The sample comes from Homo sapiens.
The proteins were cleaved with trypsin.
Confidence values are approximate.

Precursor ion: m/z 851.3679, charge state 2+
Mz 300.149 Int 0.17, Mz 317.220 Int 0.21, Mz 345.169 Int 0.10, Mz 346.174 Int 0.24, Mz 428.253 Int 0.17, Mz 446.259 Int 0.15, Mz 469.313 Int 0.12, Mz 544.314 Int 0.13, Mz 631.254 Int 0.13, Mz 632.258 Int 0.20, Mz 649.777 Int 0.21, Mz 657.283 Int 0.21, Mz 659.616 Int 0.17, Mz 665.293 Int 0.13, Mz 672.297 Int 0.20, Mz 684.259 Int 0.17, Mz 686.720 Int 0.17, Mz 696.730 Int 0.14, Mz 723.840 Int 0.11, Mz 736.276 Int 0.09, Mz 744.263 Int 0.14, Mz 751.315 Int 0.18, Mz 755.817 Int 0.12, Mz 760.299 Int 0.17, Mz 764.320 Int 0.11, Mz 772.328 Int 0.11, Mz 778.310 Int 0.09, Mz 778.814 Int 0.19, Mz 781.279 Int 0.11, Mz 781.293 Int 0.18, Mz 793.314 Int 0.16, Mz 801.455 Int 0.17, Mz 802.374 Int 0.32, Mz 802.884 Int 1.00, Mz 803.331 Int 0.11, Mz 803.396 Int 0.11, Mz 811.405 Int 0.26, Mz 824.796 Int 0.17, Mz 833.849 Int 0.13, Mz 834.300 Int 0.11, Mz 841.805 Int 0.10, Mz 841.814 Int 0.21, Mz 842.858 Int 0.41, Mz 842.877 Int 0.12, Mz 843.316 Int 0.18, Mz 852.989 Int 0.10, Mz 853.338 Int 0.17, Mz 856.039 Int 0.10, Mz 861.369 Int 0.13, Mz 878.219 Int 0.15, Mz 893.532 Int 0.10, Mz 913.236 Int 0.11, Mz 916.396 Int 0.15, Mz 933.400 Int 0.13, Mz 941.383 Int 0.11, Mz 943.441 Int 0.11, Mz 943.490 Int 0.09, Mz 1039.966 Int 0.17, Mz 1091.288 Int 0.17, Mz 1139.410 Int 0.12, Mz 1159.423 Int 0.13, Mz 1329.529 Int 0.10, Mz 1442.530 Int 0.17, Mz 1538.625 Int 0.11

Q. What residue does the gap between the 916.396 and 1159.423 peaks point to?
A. The step is 243.027; tyrosine (Y) with phosphorylation has residue mass 243.030 and matches it.

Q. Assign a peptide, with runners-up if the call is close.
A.
1. WWEEERY[Phospho]PEGIK (firm)

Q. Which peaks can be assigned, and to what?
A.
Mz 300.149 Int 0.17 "none", Mz 317.220 Int 0.21 "y3", Mz 345.169 Int 0.10 "a2", Mz 346.174 Int 0.24 "none", Mz 428.253 Int 0.17 "y4-H2O", Mz 446.259 Int 0.15 "y4", Mz 469.313 Int 0.12 "none", Mz 544.314 Int 0.13 "none", Mz 631.254 Int 0.13 "b4", Mz 632.258 Int 0.20 "none", Mz 649.777 Int 0.21 "none", Mz 657.283 Int 0.21 "none", Mz 659.616 Int 0.17 "none", Mz 665.293 Int 0.13 "y10^2", Mz 672.297 Int 0.20 "none", Mz 684.259 Int 0.17 "b9-H2O^2", Mz 686.720 Int 0.17 "none", Mz 696.730 Int 0.14 "none", Mz 723.840 Int 0.11 "none", Mz 736.276 Int 0.09 "none", Mz 744.263 Int 0.14 "none", Mz 751.315 Int 0.18 "none", Mz 755.817 Int 0.12 "none", Mz 760.299 Int 0.17 "b5", Mz 764.320 Int 0.11 "none", Mz 772.328 Int 0.11 "none", Mz 778.310 Int 0.09 "b11^2", Mz 778.814 Int 0.19 "none", Mz 781.279 Int 0.11 "none", Mz 781.293 Int 0.18 "none", Mz 793.314 Int 0.16 "none", Mz 801.455 Int 0.17 "none", Mz 802.374 Int 0.32 "parent-H3PO4^2", Mz 802.884 Int 1.00 "none", Mz 803.331 Int 0.11 "none", Mz 803.396 Int 0.11 "none", Mz 811.405 Int 0.26 "none", Mz 824.796 Int 0.17 "none", Mz 833.849 Int 0.13 "none", Mz 834.300 Int 0.11 "none", Mz 841.805 Int 0.10 "none", Mz 841.814 Int 0.21 "none", Mz 842.858 Int 0.41 "parent-NH3^2", Mz 842.877 Int 0.12 "none", Mz 843.316 Int 0.18 "none", Mz 852.989 Int 0.10 "none", Mz 853.338 Int 0.17 "none", Mz 856.039 Int 0.10 "none", Mz 861.369 Int 0.13 "none", Mz 878.219 Int 0.15 "none", Mz 893.532 Int 0.10 "none", Mz 913.236 Int 0.11 "none", Mz 916.396 Int 0.15 "b6", Mz 933.400 Int 0.13 "none", Mz 941.383 Int 0.11 "none", Mz 943.441 Int 0.11 "none", Mz 943.490 Int 0.09 "none", Mz 1039.966 Int 0.17 "none", Mz 1091.288 Int 0.17 "none", Mz 1139.410 Int 0.12 "none", Mz 1159.423 Int 0.13 "b7", Mz 1329.529 Int 0.10 "none", Mz 1442.530 Int 0.17 "b10", Mz 1538.625 Int 0.11 "b11-NH3"

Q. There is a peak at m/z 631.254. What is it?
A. The m/z 631.254 peak is b4, meaning the first 4 residues (WWEE), charge 1+.

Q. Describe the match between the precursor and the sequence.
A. The error is -1.4 ppm relative to the theoretical m/z of 851.3691.

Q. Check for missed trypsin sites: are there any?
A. 1, C-terminal to R6.